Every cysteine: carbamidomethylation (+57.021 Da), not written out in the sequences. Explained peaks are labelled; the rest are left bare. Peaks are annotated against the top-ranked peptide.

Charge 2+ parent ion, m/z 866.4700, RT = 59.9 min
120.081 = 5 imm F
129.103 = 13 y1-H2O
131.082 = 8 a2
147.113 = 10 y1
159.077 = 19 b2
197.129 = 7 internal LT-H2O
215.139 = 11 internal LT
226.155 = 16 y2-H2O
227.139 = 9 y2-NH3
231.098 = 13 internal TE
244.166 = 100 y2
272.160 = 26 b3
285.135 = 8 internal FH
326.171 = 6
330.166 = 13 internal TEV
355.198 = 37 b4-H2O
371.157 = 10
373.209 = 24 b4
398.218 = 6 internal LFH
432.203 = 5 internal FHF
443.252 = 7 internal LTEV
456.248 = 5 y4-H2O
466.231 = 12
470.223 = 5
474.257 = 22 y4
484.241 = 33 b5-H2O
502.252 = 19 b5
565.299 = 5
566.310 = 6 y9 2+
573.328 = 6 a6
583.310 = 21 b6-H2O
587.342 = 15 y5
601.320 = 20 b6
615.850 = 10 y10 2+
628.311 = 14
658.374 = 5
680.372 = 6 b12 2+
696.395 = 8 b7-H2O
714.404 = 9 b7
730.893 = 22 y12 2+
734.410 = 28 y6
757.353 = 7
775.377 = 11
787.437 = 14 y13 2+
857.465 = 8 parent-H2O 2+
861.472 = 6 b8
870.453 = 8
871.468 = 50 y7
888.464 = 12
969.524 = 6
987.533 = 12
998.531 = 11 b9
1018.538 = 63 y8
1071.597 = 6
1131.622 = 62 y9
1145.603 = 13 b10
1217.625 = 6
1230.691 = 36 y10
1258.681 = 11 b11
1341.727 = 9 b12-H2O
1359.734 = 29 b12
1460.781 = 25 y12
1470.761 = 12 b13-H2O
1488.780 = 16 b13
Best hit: SALTEVLFHFLTEPK - 99%
Formula: C82H126N18O23 | Monoisotopic mass: 1730.9243 Da | Error: +0.6 ppm | Taxon: Homo sapiens | Residues whose order the peaks leave open: S1-A2

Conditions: Sample organism: Homo sapiens. These are HCD spectra.